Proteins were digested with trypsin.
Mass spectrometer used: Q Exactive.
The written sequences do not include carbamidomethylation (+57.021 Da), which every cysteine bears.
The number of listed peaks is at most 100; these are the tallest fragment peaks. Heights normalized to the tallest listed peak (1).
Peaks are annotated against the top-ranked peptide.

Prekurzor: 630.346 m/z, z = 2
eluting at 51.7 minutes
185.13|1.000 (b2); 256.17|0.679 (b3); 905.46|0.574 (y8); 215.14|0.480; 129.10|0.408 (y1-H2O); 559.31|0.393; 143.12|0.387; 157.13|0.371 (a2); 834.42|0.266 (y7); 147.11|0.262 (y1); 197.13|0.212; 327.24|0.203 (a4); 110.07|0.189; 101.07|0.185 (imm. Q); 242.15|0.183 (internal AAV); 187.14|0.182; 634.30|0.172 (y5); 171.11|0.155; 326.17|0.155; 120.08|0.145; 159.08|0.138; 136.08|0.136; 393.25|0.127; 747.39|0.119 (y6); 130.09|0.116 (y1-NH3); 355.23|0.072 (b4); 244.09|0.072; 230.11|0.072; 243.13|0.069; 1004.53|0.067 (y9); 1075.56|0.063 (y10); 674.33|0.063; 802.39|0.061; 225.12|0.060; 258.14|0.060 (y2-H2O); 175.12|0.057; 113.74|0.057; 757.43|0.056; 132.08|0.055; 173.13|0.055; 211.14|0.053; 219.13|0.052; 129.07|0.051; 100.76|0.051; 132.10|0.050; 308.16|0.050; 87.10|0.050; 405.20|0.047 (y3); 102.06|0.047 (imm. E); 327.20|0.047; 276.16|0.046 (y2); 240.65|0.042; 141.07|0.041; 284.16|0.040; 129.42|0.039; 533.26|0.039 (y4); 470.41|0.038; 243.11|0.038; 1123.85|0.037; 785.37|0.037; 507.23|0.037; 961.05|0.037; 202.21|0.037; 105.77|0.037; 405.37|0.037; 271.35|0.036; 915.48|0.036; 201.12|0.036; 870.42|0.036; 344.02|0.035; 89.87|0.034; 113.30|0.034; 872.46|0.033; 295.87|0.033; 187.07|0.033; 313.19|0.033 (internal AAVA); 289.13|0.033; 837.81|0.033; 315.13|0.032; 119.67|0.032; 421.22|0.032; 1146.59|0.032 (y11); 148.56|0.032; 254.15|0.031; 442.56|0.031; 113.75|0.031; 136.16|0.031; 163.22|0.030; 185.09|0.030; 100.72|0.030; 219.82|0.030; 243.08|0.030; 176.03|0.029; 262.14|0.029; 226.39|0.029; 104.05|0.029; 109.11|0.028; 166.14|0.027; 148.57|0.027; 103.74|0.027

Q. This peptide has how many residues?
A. It has 12 residues.

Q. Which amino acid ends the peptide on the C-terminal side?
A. K (lysine).

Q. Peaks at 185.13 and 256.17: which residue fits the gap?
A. The gap equals 71.04 and corresponds to alanine (A), which has a residue mass of 71.04.

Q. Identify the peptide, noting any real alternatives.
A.
- LAAVASLTQEEK, 0.99

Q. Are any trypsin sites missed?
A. No.

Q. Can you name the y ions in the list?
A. y1, y2, y3, y4, y5, y6, y7, y8, y9, y10 and y11.

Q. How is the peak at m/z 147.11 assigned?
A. m/z 147.11: y1, the last residue (K), charge 1+.

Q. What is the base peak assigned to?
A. mz=185.13; ion=b2; description=the first 2 residues (LA), charge 1+